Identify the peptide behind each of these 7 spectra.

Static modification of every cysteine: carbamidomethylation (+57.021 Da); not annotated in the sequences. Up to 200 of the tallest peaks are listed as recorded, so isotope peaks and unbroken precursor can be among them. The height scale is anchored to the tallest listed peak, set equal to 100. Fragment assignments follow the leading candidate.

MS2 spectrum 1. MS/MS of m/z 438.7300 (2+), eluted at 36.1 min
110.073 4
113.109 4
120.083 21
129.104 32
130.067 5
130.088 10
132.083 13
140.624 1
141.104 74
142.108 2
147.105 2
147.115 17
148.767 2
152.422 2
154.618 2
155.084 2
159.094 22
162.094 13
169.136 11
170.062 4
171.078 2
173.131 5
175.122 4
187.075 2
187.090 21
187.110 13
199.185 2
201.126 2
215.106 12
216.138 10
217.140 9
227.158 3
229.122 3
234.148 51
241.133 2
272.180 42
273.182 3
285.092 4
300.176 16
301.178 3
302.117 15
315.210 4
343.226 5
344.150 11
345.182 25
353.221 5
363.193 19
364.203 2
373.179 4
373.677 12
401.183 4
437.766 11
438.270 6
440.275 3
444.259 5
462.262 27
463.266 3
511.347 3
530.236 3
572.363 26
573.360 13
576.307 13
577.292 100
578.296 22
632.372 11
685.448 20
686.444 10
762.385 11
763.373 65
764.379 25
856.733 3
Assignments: 129.10: y1-H2O, 130.09: y1-NH3, 147.12: y1, 159.09: W immonium, 187.11: internal DV-CO, 201.13: internal VQ(+0.98)-CO, 215.11: internal DV, 216.14: y2-H2O, 229.12: internal VQ(+0.98), 234.15: y2, 272.18: a2, 273.18: a2 M+1, 300.18: b2, 301.18: b2 M+1, 302.12: internal WD, 344.15: internal DVQ(+0.98), 345.18: y3-H2O, 363.19: y3, 373.68: y6-NH3²⁺, 462.26: y4, 463.27: y4 M+1, 530.24: internal WDVQ(+0.98), 577.29: y5, 578.30: y5 M+1, 763.37: y6, 764.38: y6 M+1
Top hit: LWDVQ(+0.98)SK
Estimated confidence: secure
Next best: n/a
Monoisotopic mass: 875.4389 Da | Protein: WD repeat-containing protein 18 (WDR18, Q9BV38) | Protein's organism: Homo sapiens | Neutral mass: 875.445 Da

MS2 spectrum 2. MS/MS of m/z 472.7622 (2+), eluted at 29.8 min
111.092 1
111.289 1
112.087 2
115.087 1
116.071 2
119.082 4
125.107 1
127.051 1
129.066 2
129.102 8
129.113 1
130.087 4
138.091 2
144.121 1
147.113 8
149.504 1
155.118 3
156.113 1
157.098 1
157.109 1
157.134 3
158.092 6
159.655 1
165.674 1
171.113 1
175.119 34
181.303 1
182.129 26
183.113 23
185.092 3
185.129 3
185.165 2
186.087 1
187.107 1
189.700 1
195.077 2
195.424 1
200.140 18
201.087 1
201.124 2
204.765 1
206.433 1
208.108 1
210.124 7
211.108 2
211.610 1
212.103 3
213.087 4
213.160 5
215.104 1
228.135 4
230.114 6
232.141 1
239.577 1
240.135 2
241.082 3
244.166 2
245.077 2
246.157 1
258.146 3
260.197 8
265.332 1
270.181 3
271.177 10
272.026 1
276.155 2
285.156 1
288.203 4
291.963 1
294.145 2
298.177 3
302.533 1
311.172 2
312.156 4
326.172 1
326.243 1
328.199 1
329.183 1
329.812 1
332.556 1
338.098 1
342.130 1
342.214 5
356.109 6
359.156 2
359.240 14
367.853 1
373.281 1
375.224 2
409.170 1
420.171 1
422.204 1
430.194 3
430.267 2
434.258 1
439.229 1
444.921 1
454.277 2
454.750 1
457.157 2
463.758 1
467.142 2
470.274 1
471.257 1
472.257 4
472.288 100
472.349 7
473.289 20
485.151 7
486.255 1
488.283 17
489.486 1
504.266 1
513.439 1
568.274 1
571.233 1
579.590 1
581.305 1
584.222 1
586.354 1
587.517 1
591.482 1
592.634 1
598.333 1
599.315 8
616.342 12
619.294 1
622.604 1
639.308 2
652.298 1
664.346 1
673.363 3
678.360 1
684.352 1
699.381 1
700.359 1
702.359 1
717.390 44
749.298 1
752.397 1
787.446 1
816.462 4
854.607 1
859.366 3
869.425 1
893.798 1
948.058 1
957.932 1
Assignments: 112.09: R-NH3 immonium, 129.11: R immonium, 157.11: y1-H2O, 157.13: internal AI-CO, 158.09: y1-NH3, 175.12: y1, 183.11: internal VT-H2O, 185.13: internal AI, 200.14: a2, 201.09: internal EA, 201.12: internal VT, 210.12: b2-H2O, 211.11: b2-NH3, 212.10: internal TQ-H2O, 228.14: b2, 230.11: internal TQ, 271.18: y2-NH3, 288.20: y2, 311.17: b3-H2O, 312.16: b3-NH3, 329.18: b3, 342.21: y3-NH3, 359.16: internal TQE, 359.24: y3, 430.19: internal TQEA, 439.23: b4-H2O, 463.76: prec-H2O²⁺, 470.27: y4-H2O, 488.28: y4, 568.27: b5-H2O, 598.33: y5-H2O, 599.32: y5-NH3, 616.34: y5, 639.31: b6-H2O, 699.38: y6-H2O, 700.36: y6-NH3, 717.39: y6, 752.40: b7-H2O, 816.46: y7
Top hit: QVTQEAIR
Estimated confidence: secure
Next best: n/a
Monoisotopic mass: 943.5087 Da | Protein: Titin (TTN, Q8WZ42) | Protein's organism: Homo sapiens | Neutral mass: 943.510 Da

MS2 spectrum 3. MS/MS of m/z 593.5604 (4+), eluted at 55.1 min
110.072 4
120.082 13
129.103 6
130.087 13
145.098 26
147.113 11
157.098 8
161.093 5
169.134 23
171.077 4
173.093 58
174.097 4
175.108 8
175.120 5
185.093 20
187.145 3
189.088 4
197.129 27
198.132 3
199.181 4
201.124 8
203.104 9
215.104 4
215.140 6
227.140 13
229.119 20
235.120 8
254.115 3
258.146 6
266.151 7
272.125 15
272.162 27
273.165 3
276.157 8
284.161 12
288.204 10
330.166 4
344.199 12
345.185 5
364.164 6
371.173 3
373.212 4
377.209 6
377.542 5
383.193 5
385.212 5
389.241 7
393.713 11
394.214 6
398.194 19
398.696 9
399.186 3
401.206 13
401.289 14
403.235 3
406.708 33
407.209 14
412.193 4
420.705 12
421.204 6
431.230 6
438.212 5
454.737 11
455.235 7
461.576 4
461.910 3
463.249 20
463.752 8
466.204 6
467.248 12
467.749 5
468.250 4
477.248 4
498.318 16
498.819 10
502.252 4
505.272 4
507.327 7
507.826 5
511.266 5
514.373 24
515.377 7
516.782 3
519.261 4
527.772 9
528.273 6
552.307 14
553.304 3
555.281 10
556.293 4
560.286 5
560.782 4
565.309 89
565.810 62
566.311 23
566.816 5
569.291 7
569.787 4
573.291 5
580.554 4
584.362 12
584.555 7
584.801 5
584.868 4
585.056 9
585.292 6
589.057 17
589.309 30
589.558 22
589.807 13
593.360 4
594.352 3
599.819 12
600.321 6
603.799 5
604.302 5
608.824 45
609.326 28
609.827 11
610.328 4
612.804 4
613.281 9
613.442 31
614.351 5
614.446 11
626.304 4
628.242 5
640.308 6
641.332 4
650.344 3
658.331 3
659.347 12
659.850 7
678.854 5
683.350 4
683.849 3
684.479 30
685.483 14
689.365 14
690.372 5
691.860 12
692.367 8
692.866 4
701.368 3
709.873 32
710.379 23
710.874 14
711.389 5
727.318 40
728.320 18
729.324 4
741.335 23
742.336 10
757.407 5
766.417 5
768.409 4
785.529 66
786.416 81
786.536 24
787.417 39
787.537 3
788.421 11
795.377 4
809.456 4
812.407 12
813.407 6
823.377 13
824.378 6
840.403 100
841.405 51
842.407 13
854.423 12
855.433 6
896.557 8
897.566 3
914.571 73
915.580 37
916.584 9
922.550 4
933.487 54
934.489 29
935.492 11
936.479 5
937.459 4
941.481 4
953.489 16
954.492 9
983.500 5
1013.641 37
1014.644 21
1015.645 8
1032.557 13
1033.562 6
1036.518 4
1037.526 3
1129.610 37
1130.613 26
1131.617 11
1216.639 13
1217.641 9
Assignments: 110.07: H immonium, 120.08: F immonium, 129.10: y1-H2O, 130.09: y1-NH3, 147.11: y1, 157.10: internal SP-CO, 161.09: internal TS-CO, 169.13: internal PV-CO, 171.08: internal TS-H2O, 175.11: internal TT-CO, 185.09: internal SP, 187.15: internal LT-CO, 189.09: internal TS, 197.13: internal PV, 198.13: internal PV M+1, 203.10: internal TT, 215.10: b2, 215.14: internal LT, 235.12: internal PH, 258.15: y2-H2O, 266.15: internal SPV-H2O, 276.16: y2, 284.16: internal SPV, 344.20: internal PVF, 345.19: y5²⁺, 364.16: b6²⁺, 377.21: y9³⁺, 377.54: y9³⁺ M+1, 385.21: internal TSPV, 389.24: y3, 393.71: y6²⁺, 394.21: y6²⁺ M+1, 412.19: b7-NH3²⁺, 420.71: b7²⁺, 421.20: b7²⁺ M+1, 431.23: internal SPVF, 438.21: a4, 466.20: b4, 467.25: y7²⁺, 467.75: y7²⁺ M+1, 468.25: y7²⁺ M+2, 477.25: b8²⁺, 511.27: internal PHYI, 516.78: y8²⁺, 519.26: b9-NH3²⁺, 527.77: b9²⁺, 528.27: b9²⁺ M+1, 552.31: y4, 565.31: y9²⁺, 565.81: y9²⁺ M+1, 566.31: y9²⁺ M+2, 566.82: y9²⁺ M+3, 569.29: b10-H2O²⁺, 569.79: b10-H2O²⁺ M+1, 589.06: prec-H2O⁴⁺, 589.31: prec-NH3⁴⁺, 589.56: prec-NH3⁴⁺ M+1, 589.81: prec-NH3⁴⁺ M+2, 599.82: y10-H2O²⁺, 600.32: y10-H2O²⁺ M+1, 608.82: y10²⁺, 609.33: y10²⁺ M+1, 609.83: y10²⁺ M+2, 610.33: y10²⁺ M+3, 612.80: b11-H2O²⁺, 613.28: b5, 640.31: internal PHYIE, 650.34: y11-H2O²⁺, 659.35: y11²⁺, 659.85: y11²⁺ M+1, 689.37: y5, 690.37: y5 M+1, 709.87: y12²⁺, 710.38: y12²⁺ M+1, 710.87: y12²⁺ M+2, 727.32: b6, 728.32: b6 M+1, 729.32: b6 M+2, 757.41: y13-H2O²⁺, 766.42: y13²⁺, 768.41: y6-H2O, 786.42: y6, 787.42: y6 M+1, 788.42: y6 M+2, 812.41: a7, 813.41: a7 M+1, 823.38: b7-NH3, 824.38: b7-NH3 M+1, 840.40: b7, 841.41: b7 M+1, 842.41: b7 M+2, 933.49: y7, 934.49: y7 M+1, 935.49: y7 M+2, 953.49: b8, 954.49: b8 M+1, 1032.56: y8, 1033.56: y8 M+1, 1036.52: b9-H2O, 1037.53: b9-H2O M+1, 1129.61: y9, 1130.61: y9 M+1, 1131.62: y9 M+2, 1216.64: y10, 1217.64: y10 M+1
Top hit: VDNHFNLLTTSPVFPHYIEK
Estimated confidence: secure
Next best: n/a
Monoisotopic mass: 2370.2008 Da | Neutral mass: 2370.212 Da

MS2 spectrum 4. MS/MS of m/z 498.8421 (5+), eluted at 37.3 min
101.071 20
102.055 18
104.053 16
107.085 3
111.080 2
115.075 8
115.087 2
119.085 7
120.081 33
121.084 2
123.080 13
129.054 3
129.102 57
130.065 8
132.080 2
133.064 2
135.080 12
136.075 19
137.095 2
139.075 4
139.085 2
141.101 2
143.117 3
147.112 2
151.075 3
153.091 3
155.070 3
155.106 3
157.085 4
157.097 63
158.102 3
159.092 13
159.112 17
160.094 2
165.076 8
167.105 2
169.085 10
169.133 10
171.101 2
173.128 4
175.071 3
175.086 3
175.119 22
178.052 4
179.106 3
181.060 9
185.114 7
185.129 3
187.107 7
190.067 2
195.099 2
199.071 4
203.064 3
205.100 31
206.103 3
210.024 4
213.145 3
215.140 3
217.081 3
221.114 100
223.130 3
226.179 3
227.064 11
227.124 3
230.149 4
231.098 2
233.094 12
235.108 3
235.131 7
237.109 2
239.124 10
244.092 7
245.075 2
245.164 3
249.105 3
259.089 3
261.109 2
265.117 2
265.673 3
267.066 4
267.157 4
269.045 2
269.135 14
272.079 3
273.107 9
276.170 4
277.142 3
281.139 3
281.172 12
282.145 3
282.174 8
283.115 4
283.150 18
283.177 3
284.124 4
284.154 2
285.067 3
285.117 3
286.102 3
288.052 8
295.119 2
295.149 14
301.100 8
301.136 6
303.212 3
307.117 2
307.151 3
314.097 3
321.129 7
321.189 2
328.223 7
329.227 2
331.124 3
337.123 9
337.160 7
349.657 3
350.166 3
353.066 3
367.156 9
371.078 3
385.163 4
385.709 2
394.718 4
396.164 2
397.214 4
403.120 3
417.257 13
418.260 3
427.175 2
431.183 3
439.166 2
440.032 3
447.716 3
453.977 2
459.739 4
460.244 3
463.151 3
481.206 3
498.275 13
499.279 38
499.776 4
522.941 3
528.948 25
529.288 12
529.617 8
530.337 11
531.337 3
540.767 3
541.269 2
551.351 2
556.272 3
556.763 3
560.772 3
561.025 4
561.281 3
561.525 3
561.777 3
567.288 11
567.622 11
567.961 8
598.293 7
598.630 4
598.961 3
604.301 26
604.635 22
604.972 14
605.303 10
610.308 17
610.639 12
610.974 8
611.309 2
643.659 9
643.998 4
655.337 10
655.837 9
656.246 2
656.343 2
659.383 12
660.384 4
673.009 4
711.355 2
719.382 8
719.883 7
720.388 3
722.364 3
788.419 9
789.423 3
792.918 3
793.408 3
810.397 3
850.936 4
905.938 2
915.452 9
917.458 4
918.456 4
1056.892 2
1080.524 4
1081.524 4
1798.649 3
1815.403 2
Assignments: 101.07: Q immonium, 102.06: E immonium, 104.05: M immonium, 120.08: F immonium, 121.08: F immonium M+1, 136.08: Y immonium, 175.12: y1, 205.10: a2, 206.10: a2 M+1, 233.09: b2, 265.67: y4²⁺, 303.21: y2, 321.19: y5-H2O²⁺, 331.12: internal QDS, 385.71: y6-H2O²⁺, 394.72: y6²⁺, 417.26: y3, 418.26: y3 M+1, 528.95: y12³⁺, 530.34: y4, 531.34: y4 M+1, 540.77: y8²⁺, 541.27: y8²⁺ M+1, 567.29: y13³⁺, 567.62: y13³⁺ M+1, 567.96: y13³⁺ M+2, 610.31: y14³⁺, 610.64: y14³⁺ M+1, 610.97: y14³⁺ M+2, 611.31: y14³⁺ M+3, 655.34: y10²⁺, 655.84: y10²⁺ M+1, 656.34: y10²⁺ M+2, 659.38: y5, 660.38: y5 M+1, 719.38: y11²⁺, 719.88: y11²⁺ M+1, 720.39: y11²⁺ M+2, 788.42: y6, 789.42: y6 M+1, 792.92: y12²⁺, 905.94: y14-H2O²⁺, 917.46: y7, 918.46: y7 M+1, 1080.52: y8, 1081.52: y8 M+1
Top hit: TMQDSVEDFKTKYEEEINKR
Estimated confidence: secure
Next best: n/a
Monoisotopic mass: 2489.1744 Da | Protein: Keratin, type II cytoskeletal 4 (KRT4, P19013) | Protein's organism: Homo sapiens | Neutral mass: 2489.174 Da

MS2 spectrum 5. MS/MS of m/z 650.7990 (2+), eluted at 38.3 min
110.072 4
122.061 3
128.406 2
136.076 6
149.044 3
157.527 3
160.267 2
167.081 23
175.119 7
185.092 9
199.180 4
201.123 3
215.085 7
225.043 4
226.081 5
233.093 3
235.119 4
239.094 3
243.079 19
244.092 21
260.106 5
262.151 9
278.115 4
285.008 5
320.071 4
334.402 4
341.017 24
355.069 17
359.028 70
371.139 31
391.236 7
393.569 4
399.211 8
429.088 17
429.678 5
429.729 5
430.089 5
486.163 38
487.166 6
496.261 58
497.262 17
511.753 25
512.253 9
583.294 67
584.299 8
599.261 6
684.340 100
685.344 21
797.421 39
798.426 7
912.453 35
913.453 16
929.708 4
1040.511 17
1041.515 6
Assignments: 110.07: H immonium, 167.08: internal SP-H2O, 175.12: y1, 185.09: internal SP, 233.09: a2, 235.12: internal PH, 243.08: b2-H2O, 244.09: internal QD, 260.11: internal MQ, 262.15: y2, 371.14: b3-H2O, 399.21: y3, 486.16: b4-H2O, 487.17: b4-H2O M+1, 496.26: y4, 497.26: y4 M+1, 511.75: y9-H2O²⁺, 512.25: y9-H2O²⁺ M+1, 583.29: y5, 584.30: y5 M+1, 684.34: y6, 685.34: y6 M+1, 797.42: y7, 798.43: y7 M+1, 912.45: y8, 913.45: y8 M+1, 1040.51: y9, 1041.52: y9 M+1
Top hit: EMQDLTSPHSR
Estimated confidence: secure
Next best: n/a
Monoisotopic mass: 1299.5877 Da | Protein: Protein phosphatase EYA1 (EYA1, Q99502) | Protein's organism: Homo sapiens | Neutral mass: 1299.583 Da

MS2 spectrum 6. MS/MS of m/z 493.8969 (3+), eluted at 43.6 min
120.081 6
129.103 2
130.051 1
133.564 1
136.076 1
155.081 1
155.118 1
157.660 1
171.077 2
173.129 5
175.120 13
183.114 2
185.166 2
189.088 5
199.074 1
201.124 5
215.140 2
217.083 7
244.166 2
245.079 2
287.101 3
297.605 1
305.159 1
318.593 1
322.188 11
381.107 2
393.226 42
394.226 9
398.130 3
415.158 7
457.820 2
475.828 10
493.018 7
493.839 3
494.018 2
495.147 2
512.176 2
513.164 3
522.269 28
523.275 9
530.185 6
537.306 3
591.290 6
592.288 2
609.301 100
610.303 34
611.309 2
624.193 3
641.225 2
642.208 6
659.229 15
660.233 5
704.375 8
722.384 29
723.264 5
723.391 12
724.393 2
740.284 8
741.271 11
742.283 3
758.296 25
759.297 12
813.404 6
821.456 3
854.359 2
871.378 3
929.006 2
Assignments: 120.08: F immonium, 173.13: internal LS-CO, 175.12: y1, 183.11: internal LS-H2O, 189.09: internal SE-CO, 201.12: internal LS, 217.08: internal SE, 245.08: internal DE, 287.10: b3, 322.19: y2, 393.23: y3, 394.23: y3 M+1, 398.13: b4-NH3, 415.16: b4, 512.18: b5-H2O, 513.16: b5-NH3, 522.27: y4, 523.28: y4 M+1, 530.19: b5, 591.29: y5-H2O, 592.29: y5-H2O M+1, 609.30: y5, 610.30: y5 M+1, 611.31: y5 M+2, 642.21: b6-NH3, 659.23: b6, 660.23: b6 M+1, 704.38: y6-H2O, 722.38: y6, 723.39: y6 M+1, 724.39: y6 M+2, 740.28: b7-H2O, 741.27: b7-NH3, 758.30: b7, 759.30: b7 M+1, 821.46: y7, 854.36: b8-NH3, 871.38: b8
Top hit: N(+0.98)GNQDEVLSEAFR
Estimated confidence: probable
Next best: NGN(+0.98)QDEVLSEAFR (outside chance)
Monoisotopic mass: 1478.6638 Da | Protein: Sentrin-specific protease 1 (SENP1, Q9P0U3) | Protein's organism: Homo sapiens | Neutral mass: 1478.669 Da

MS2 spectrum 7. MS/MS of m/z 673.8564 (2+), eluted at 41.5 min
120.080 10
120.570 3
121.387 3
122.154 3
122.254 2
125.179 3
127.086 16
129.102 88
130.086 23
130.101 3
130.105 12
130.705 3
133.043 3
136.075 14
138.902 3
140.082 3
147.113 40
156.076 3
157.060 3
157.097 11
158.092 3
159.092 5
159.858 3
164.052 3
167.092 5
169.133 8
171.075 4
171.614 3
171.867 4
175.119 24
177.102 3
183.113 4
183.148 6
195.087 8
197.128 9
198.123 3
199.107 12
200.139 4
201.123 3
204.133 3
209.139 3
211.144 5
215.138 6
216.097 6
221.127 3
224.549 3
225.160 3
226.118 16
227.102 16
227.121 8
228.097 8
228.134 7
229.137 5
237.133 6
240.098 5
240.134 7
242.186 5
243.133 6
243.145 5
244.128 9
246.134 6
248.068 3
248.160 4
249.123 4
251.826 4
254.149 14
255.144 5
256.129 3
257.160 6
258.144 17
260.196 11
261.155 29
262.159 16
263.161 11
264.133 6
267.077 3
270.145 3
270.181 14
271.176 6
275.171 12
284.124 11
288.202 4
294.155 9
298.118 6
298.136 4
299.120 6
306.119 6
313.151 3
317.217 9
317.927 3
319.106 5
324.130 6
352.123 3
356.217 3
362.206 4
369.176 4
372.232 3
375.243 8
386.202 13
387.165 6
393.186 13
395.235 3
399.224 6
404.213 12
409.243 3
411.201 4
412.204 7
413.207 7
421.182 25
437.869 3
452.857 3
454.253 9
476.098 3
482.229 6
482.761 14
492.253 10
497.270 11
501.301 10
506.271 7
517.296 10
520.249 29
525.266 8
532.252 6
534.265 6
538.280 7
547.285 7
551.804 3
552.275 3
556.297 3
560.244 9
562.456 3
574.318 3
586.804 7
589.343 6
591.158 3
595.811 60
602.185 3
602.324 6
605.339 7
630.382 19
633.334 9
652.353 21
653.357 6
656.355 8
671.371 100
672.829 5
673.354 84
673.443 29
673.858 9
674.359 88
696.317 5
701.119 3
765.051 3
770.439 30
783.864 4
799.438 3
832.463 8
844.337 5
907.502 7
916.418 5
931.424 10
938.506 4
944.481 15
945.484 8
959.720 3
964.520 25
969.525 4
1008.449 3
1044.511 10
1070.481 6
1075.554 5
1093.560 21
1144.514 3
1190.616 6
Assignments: 129.10: a1, 130.09: y1-NH3, 130.11: a1 M+1, 147.11: y1, 157.10: b1, 167.09: internal GH-CO, 169.13: internal VP-CO, 195.09: internal GH, 197.13: internal VP, 199.11: internal PE-CO, 209.14: internal HV-CO, 227.10: internal PE, 237.13: internal HV, 242.19: y2-H2O, 254.15: b2, 260.20: y2, 284.12: internal PEG, 294.16: internal GHV, 306.12: internal EGH-H2O, 317.22: y3, 324.13: internal EGH, 421.18: internal PEGH, 454.25: y9²⁺, 482.76: y10²⁺, 520.25: internal PEGHV, 525.27: internal PEGAGL, 538.28: y11-H2O²⁺, 547.29: y11²⁺, 574.32: y6, 586.80: y12-H2O²⁺, 595.81: y12²⁺, 671.37: y7, 673.86: prec²⁺, 770.44: y8, 907.50: y9, 964.52: y10, 1075.55: y11-H2O, 1093.56: y11, 1190.62: y12
Top hit: (+43.01)-LPEGHVPEGAGLK
Estimated confidence: secure
Next best: n/a
Monoisotopic mass: 1345.6990 Da | Protein: Protein AHNAK2 (AHNAK2, Q8IVF2) | Protein's organism: Homo sapiens | Neutral mass: 1345.698 Da

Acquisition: The sample was sourced from Homo sapiens. Digested with trypsin. Precursors were fragmented using HCD.